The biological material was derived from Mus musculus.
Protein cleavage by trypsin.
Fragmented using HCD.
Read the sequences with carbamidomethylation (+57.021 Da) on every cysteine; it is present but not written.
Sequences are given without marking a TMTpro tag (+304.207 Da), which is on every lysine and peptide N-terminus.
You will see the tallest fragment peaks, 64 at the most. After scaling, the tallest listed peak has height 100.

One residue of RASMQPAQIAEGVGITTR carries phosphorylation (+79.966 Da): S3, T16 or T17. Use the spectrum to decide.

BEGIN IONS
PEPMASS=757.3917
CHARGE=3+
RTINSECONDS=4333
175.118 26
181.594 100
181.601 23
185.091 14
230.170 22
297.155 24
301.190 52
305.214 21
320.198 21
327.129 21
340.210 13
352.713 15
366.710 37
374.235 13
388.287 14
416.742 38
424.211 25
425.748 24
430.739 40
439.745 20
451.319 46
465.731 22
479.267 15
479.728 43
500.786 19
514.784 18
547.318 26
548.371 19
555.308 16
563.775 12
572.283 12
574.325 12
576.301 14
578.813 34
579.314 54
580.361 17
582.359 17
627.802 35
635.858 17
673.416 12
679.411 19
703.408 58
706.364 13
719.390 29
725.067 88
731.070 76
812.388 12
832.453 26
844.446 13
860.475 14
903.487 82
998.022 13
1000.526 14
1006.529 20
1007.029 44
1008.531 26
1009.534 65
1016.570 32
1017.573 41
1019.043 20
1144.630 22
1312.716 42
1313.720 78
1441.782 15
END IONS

The modification is located at S3, i.e. RAS(+79.97)MQPAQIAEGVGITTR. Fits S3, not T16: b5^2 at 479.728, y7 at 703.408 and y9 at 903.487. S3 accounts for b5^2 at 479.728, y7 at 703.408 and y9 at 903.487, which T17 cannot do.

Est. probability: 0.99
Fragment annotation: y1 at 175.118, QPA internal at 297.155, b3-H3PO4^2 at 301.190, intact tag at 305.214, b4-H3PO4^2 at 366.710, b5-H3PO4^2 at 430.739, b6-H3PO4^2 at 479.267, b5^2 at 479.728, b7-H3PO4^2 at 514.784, y5 at 547.318, b7^2 at 563.775, b8-H3PO4^2 at 578.813, b8^2 at 627.802, y7 at 703.408, y8 at 832.453, b5-H3PO4 at 860.475, y9 at 903.487, y10 at 1016.570, y10 13C at 1017.573, y11 at 1144.630, y13 at 1312.716